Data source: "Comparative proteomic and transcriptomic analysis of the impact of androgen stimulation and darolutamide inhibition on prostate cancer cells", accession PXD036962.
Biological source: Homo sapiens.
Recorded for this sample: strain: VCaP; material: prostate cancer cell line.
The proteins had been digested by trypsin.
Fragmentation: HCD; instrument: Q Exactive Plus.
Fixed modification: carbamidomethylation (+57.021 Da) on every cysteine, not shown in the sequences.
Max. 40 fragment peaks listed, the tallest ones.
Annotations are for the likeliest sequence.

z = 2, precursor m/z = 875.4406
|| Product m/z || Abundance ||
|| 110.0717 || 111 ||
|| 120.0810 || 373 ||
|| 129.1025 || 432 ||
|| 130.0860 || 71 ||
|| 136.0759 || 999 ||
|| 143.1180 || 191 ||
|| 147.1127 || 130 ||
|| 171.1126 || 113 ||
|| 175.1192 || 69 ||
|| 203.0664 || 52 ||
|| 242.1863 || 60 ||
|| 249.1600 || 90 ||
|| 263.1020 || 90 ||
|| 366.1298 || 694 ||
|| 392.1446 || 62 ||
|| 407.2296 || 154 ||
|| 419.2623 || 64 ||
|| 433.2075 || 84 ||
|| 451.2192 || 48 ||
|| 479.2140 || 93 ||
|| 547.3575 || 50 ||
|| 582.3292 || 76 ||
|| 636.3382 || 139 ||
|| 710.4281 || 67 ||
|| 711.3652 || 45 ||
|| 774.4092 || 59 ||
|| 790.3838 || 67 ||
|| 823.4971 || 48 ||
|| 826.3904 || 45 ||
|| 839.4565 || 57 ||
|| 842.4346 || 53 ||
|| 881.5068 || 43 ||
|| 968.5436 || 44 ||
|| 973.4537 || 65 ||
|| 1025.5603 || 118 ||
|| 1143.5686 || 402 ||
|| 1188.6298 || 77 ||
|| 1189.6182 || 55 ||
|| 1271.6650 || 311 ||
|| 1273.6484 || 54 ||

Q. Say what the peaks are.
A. 120.08 Imm-F | 129.10 y1-H2O | 130.09 y1-NH3 | 136.08 Imm-Y | 143.12 a2 | 147.11 y1 | 171.11 b2 | 242.19 y2-H2O | 366.13 int(SDY) | 392.14 int(FDE) | 433.21 b4 | 479.21 int(SDYI) | 790.38 y13++ | 881.51 y7 | 968.54 y8 | 1025.56 y9 | 1188.63 y10

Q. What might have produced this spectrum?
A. GLFDEYGSKKSDYIK (prob. 0.99)

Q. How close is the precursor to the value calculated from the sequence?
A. Error in ppm: +2.6 (calculated m/z 875.4383).

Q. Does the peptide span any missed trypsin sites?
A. 2 skipped, after K9 and K10.